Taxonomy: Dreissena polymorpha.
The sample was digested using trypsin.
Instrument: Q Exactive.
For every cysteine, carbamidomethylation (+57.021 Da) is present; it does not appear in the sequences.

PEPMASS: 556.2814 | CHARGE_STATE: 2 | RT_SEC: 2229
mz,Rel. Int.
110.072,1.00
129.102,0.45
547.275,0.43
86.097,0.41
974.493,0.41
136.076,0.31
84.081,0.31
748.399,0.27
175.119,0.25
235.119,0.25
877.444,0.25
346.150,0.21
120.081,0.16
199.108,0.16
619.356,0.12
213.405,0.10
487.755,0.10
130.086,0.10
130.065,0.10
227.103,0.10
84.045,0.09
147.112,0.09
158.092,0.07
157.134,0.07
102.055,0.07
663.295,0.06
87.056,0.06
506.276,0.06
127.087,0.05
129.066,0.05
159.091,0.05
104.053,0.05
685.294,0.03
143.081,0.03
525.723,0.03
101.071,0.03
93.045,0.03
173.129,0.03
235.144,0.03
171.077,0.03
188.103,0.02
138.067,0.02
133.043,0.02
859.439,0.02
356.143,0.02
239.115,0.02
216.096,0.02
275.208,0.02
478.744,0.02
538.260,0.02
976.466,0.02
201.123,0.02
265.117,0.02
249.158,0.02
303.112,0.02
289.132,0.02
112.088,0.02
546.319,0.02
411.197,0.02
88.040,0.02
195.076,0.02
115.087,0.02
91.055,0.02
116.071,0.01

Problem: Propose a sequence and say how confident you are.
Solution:
- HPEELSLMR: 99%

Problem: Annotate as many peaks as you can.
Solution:
m/z 175.12: y1
m/z 506.28: y4
m/z 619.36: y5
m/z 748.40: y6
m/z 877.44: y7
m/z 974.49: y8
m/z 487.76: y8++
m/z 235.12: b2
m/z 158.09: y1-NH3
m/z 289.13: y2-NH3
m/z 859.44: y7-H2O
m/z 478.74: y8-H2O++
m/z 346.15: b3-H2O
m/z 547.28: parent-H2O++
m/z 173.13: internal-LS-CO
m/z 199.11: internal-PE-CO
m/z 201.12: internal-LS
m/z 227.10: internal-PE
m/z 356.14: internal-PEE
m/z 84.05: E-H2O immonium
m/z 86.10: L/I immonium
m/z 102.06: E immonium
m/z 104.05: M immonium
m/z 110.07: H immonium
m/z 112.09: R-NH3 immonium

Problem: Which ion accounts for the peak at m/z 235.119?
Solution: The annotation at m/z 235.119 is b2, which stands for the first 2 residues (HP), charge 1+.

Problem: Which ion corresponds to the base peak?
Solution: m/z 110.072 is H immonium: the immonium ion of histidine.

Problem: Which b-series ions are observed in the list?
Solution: b2.

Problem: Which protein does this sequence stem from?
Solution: Kindlin-2 N-terminal domain-containing protein (DPMN_096116, A0A9D4LAJ9), residues 130 to 138.